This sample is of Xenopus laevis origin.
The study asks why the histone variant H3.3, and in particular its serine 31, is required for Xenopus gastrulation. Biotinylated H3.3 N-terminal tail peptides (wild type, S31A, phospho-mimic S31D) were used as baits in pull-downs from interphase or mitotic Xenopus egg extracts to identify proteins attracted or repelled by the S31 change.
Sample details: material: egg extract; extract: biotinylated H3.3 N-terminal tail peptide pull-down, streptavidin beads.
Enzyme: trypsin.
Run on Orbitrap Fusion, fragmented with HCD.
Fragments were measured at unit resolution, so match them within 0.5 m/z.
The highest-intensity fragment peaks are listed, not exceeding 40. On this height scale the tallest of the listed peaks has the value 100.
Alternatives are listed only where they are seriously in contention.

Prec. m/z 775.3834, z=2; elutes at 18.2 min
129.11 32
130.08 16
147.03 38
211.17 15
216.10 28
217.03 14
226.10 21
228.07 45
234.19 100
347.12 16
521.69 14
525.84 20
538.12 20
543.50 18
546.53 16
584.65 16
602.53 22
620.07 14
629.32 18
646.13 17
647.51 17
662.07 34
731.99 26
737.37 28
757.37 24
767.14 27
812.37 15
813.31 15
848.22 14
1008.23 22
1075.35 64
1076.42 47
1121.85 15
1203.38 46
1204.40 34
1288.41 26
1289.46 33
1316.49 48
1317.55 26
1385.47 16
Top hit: VQQGERDFDQISK
Estimated confidence: 0.99
PTMs: none; Mass error: -0.6 ppm; Intensity explained: 65%; Bond coverage: 7 of 12
Assigned peaks: {"y1": 147.03, "y2": 234.19, "y3": 347.12, "y6": 737.37, "y8": 1008.23, "y11++": 662.07, "b2": 228.07, "b7": 813.31, "b9": 1075.35, "b9++": 538.12, "b10": 1203.38, "b11": 1316.49, "y1-H2O": 129.11, "y2-H2O": 216.10, "b2-NH3": 211.17, "b12-H2O": 1385.47, "prec-NH3++": 767.14, "b9 iso1": 1076.42, "b10 iso1": 1204.40, "b11 iso1": 1317.55}